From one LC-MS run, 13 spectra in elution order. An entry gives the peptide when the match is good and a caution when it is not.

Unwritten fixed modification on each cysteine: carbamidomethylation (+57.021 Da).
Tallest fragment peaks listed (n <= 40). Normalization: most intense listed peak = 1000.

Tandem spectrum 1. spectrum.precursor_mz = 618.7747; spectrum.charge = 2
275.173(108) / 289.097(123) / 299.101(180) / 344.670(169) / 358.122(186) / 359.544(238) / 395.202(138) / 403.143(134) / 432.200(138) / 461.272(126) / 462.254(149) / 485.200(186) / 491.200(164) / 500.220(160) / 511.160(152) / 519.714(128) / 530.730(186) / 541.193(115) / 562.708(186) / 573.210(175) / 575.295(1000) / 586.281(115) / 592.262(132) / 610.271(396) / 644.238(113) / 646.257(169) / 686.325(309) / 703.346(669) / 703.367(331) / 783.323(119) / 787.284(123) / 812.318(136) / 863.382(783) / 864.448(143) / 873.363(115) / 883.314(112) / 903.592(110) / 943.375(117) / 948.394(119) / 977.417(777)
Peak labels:
- 275.173: y(3)
- 575.295: y(5)
- 703.346: y(6)
- 863.382: y(7)
- 432.200: y(7)^2
- 977.417: y(8)
- 686.325: y(6)-17
- 530.730: y(9)-18^2
- 644.238: b(6)-18
- 610.271: p-17^2
- 289.097: internal CQ
Assignment: TGTNCQNWGAK (almost certain, 99%)
Chemical formula: C50H77N17O18S | Matched intensity: 51% | Stretches of unproven order: T1-T3, N7-W8, G9-K11

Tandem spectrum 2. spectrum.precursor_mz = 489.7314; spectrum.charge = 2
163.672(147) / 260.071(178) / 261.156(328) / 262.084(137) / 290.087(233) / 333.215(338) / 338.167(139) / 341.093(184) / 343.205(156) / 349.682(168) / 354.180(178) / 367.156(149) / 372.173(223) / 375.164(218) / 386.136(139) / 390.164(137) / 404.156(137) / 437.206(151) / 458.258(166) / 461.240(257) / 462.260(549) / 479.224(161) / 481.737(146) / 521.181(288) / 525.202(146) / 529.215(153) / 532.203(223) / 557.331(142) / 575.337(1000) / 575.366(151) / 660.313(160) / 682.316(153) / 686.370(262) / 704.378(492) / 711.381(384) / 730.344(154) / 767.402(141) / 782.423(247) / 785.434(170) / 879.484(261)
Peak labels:
- 333.215: y(3)
- 462.260: y(4)
- 575.337: y(5)
- 704.378: y(6)
- 557.331: y(5)-18
- 686.370: y(6)-18
- 532.203: internal CEIE
Assignment: NCEIEVSK (almost certain, 98%)
Chemical formula: C39H67N11O16S | Matched intensity: 33% | Stretches of unproven order: N1-C2, V6-K8

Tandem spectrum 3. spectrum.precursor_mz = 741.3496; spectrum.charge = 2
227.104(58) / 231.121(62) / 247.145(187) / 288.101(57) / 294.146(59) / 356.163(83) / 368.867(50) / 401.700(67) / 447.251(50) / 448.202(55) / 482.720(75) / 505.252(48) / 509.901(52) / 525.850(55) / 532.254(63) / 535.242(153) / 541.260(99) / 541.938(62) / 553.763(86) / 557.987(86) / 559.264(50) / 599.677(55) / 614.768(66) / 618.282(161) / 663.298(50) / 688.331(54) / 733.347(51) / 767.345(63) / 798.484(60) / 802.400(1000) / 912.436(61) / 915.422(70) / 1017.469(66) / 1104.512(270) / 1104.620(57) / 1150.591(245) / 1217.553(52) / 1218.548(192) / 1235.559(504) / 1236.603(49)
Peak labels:
- 447.251: y(4)
- 802.400: y(7)
- 401.700: y(7)^2
- 1017.469: y(9)
- 1104.512: y(10)
- 1235.559: y(11)
- 618.282: y(11)^2
- 247.145: b(2)
- 559.264: y(5)-17
- 912.436: y(8)-18
- 1217.553: y(11)-18
- 1218.548: y(11)-17
- 227.104: internal PE
- 541.260: internal PEEGK
Assignment: FVMSSQPEEGKDK (highly likely, 90%)
Chemical formula: C63H100N16O23S | Matched intensity: 60% | Stretches of unproven order: F1-V2, S5-Q6, P7-E9, G10-K13

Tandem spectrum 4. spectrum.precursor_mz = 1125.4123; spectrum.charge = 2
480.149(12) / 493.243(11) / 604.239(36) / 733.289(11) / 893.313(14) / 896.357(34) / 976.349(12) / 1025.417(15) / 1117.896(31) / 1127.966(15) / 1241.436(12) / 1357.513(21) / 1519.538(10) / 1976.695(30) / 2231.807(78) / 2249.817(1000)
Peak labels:
- 493.243: y(4)
- 896.357: y(7)
- 1357.513: y(11)
- 1976.695: y(16)
- 604.239: b(5)
- 733.289: b(6)
- 893.313: b(7)
- 976.349: b(8)-18
- 2249.817: p
Assignment: LCTNDECTCAEENCSMQK (highly likely, 90%)
Chemical formula: C83H136N26O37S5 | Matched intensity: 87% | Stretches of unproven order: L1-C2, T3-D5, T8-E11, E12-C14, S15-K18

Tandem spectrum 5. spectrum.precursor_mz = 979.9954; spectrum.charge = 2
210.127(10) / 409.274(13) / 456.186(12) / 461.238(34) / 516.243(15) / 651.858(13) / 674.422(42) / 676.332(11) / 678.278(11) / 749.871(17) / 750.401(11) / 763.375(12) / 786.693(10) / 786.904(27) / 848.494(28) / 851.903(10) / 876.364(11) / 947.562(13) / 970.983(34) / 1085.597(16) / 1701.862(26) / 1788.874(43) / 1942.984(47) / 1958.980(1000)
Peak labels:
- 674.422: y(6)
- 848.494: y(8)
- 947.562: y(9)
- 786.904: y(15)^2
- 1701.862: y(16)
- 1788.874: y(17)
- 749.871: y(14)-17^2
- 970.983: p-18^2
- 1958.980: p
Assignment: AVSEGQSSEHVSSGPIFIK (highly likely, 90%)
Chemical formula: C85H135N23O30 | Matched intensity: 84% | Stretches of unproven order: A1-V2, G5-H10, G14-K19

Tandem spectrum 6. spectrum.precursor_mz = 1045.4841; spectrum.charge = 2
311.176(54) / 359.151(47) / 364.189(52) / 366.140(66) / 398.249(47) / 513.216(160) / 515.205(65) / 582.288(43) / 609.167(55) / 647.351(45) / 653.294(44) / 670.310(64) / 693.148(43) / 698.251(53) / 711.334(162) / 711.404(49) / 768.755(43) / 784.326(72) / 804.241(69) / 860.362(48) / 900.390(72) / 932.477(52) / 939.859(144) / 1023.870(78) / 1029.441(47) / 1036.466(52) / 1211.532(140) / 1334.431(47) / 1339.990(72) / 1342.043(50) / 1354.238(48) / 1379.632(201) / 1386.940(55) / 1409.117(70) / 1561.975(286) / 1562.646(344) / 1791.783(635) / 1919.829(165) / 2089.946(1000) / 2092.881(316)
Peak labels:
- 513.216: y(4)
- 784.326: y(7)
- 1211.532: y(12)
- 1379.632: y(14)
- 1791.783: y(18)
- 1919.829: y(19)
- 582.288: b(6)
- 711.334: b(7)
- 1036.466: p-18^2
- 2089.946: p
Assignment: VAQPADEPAAAGEVAAEPMEH (highly likely, 90%)
Chemical formula: C88H136N24O33S | Matched intensity: 51% | Stretches of unproven order: V1-A2, P4-D6, P8-A9, A10-V14, A15-E17, P18-H21

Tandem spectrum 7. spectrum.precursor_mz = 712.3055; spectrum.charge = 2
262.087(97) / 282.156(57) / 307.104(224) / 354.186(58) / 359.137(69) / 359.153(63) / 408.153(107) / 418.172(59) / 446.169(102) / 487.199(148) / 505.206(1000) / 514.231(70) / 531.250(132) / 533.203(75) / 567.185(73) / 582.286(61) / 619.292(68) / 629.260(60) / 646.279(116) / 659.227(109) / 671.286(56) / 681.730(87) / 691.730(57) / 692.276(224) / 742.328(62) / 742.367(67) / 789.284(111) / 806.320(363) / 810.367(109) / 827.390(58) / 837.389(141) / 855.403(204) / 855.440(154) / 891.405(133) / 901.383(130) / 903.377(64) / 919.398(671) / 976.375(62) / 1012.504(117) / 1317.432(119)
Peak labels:
- 307.104: y(2)
- 408.153: y(3)
- 505.206: y(4)
- 446.169: b(4)
- 692.276: b(6)
- 806.320: b(7)
- 919.398: b(8)
- 487.199: y(4)-18
- 789.284: b(7)-17
- 855.403: b(8)-64
- 901.383: b(8)-18
- 418.172: a(4)
- 891.405: a(8)
- 262.087: internal M(ox)N
- 359.137: internal PTC
Assignment: CIDGVM(ox)NLPTCQ (almost certain, 99%)
Chemical formula: C56H94N16O21S3 | Matched intensity: 63% | Stretches of unproven order: C1-G4, V5-M6, C11-Q12

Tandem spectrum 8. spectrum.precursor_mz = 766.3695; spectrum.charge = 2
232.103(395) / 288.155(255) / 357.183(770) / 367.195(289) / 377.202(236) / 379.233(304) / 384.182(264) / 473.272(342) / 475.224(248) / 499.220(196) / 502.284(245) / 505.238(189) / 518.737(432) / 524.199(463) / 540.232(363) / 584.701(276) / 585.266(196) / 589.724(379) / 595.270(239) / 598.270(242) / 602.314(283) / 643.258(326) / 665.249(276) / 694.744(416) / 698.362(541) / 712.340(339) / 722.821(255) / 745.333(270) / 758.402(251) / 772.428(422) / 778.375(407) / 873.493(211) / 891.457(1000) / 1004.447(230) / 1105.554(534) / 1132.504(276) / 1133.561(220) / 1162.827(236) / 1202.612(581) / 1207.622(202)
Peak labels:
- 377.202: y(3)
- 778.375: y(6)
- 891.457: y(7)
- 1105.554: y(9)
- 1202.612: y(10)
- 524.199: b(5)-18
- 585.266: internal PDVLC
Assignment: EEAPDVLCLQETK (highly likely, 90%)
Chemical formula: C64H106N16O25S | Matched intensity: 25% | Stretches of unproven order: E1-A3, D5-V6, C8-Q10, E11-K13

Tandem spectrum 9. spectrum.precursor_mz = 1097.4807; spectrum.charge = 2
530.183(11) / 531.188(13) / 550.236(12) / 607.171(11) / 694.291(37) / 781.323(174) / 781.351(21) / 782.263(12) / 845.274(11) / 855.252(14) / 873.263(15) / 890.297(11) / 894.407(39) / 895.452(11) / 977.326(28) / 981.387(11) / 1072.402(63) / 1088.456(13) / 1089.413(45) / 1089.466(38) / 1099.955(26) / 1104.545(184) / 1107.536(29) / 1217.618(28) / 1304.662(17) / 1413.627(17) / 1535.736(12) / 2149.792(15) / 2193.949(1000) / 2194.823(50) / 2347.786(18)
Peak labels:
- 550.236: y(4)
- 694.291: y(6)
- 781.323: y(7)
- 894.407: y(8)
- 1104.545: y(10)
- 1217.618: y(11)
- 1304.662: y(12)
- 1535.736: y(14)
- 530.183: b(5)
- 890.297: b(8)
- 977.326: b(9)
- 1413.627: b(13)
- 873.263: b(8)-17
- 1072.402: b(10)-18
- 2193.949: p
Assignment: GNDNEECASLPLISGSNTCR (highly likely, 90%)
Chemical formula: C85H140N28O36S2 | Matched intensity: 83% | Stretches of unproven order: G1-E5, C7-A8, P11-L12, G15-S16, N17-R20

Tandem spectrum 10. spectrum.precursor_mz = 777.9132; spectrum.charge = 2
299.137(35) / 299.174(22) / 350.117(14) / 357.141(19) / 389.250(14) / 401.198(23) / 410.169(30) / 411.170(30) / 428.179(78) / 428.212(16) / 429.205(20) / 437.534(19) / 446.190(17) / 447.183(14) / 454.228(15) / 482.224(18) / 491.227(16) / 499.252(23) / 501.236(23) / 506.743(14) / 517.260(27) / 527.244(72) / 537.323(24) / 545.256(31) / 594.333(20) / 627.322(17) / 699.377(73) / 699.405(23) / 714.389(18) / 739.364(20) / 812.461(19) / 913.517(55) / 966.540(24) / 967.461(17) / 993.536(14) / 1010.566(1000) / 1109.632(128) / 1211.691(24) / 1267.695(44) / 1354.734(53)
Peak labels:
- 389.250: y(3)
- 699.377: y(5)
- 812.461: y(6)
- 913.517: y(7)
- 1010.566: y(8)
- 1109.632: y(9)
- 1267.695: y(11)
- 1354.734: y(12)
- 446.190: b(5)
- 545.256: b(6)
- 993.536: y(8)-17
- 428.179: b(5)-18
- 527.244: b(6)-18
- 517.260: a(6)
Assignment: AESGTVPTLYFTIR (almost certain, 99%)
Chemical formula: C71H111N17O22 | Matched intensity: 75% | Stretches of unproven order: A1-E2, G4-T5, Y10-F11, T12-R14

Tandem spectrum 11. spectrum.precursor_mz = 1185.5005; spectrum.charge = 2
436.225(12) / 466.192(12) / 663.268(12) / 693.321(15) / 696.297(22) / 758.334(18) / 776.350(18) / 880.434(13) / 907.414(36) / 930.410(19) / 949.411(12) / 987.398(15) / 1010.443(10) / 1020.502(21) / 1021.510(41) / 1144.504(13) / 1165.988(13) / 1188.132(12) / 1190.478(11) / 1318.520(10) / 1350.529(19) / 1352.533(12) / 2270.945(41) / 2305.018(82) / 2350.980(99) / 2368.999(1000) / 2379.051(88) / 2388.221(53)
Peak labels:
- 436.225: y(4)
- 987.398: y(9)
- 1350.529: y(12)
- 466.192: b(4)
- 693.321: b(6)
- 907.414: b(8)
- 1020.502: b(9)
Assignment: TSYNLNDVLSEM(ox)GMTDM(ox)FGGR (about even, 45%); alternatively TSYNLNDVLSEM(ox)GM(ox)TDMFGGR (about even, 40%)
The fragments leave the site open.

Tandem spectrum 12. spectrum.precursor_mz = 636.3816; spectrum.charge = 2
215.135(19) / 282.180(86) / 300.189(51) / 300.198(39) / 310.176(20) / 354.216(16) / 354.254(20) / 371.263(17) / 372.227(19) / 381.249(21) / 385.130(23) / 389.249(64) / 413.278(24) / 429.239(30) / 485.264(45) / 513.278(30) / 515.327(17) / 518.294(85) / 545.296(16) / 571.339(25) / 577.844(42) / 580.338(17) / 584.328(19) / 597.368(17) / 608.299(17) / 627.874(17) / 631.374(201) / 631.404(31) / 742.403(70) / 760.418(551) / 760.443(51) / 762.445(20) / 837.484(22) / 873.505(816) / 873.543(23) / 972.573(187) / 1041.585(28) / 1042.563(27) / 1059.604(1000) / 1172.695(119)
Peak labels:
- 389.249: y(3)
- 518.294: y(4)
- 631.374: y(5)
- 760.418: y(6)
- 873.505: y(7)
- 972.573: y(8)
- 1059.604: y(9)
- 1172.695: y(10)
- 300.189: b(3)
- 372.227: y(3)-17
- 742.403: y(6)-18
- 1041.585: y(9)-18
- 1042.563: y(9)-17
- 577.844: y(10)-18^2
- 282.180: b(3)-18
- 381.249: b(4)-18
- 627.874: p-17^2
- 413.278: internal LSVL
- 485.264: internal LEIE
Assignment: VLSVLEIELTR (almost certain, 99%)
Chemical formula: C57H102N14O18 | Matched intensity: 88% | Stretches of unproven order: L9-R11

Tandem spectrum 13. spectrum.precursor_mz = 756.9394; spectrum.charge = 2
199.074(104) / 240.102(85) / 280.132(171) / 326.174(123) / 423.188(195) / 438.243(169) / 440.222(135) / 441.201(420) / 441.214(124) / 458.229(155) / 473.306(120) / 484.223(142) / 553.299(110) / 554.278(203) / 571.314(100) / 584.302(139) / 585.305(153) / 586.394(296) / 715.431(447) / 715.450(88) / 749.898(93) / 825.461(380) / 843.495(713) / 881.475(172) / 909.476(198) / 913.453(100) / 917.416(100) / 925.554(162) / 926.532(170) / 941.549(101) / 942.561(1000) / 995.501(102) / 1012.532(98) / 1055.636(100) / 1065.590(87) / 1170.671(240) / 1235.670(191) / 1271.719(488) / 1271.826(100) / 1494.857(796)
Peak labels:
- 473.306: y(4)
- 586.394: y(5)
- 715.431: y(6)
- 843.495: y(7)
- 942.561: y(8)
- 1055.636: y(9)
- 1170.671: y(10)
- 1271.719: y(11)
- 458.229: b(4)
- 571.314: b(5)
- 326.174: b(3)-17
- 440.222: b(4)-18
- 441.201: b(4)-17
- 553.299: b(5)-18
- 554.278: b(5)-17
- 909.476: b(8)-18
- 1235.670: b(11)-18
Assignment: QITDIVQELNVLK (almost certain, 99%)
Chemical formula: C67H117N17O22 | Matched intensity: 57% | Stretches of unproven order: Q1-I2, N10-K13

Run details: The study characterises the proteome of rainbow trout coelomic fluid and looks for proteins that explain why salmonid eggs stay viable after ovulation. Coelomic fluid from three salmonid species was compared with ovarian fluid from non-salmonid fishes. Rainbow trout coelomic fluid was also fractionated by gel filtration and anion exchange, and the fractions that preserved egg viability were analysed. Cleavage enzyme: trypsin. Acquired on timsTOF Pro.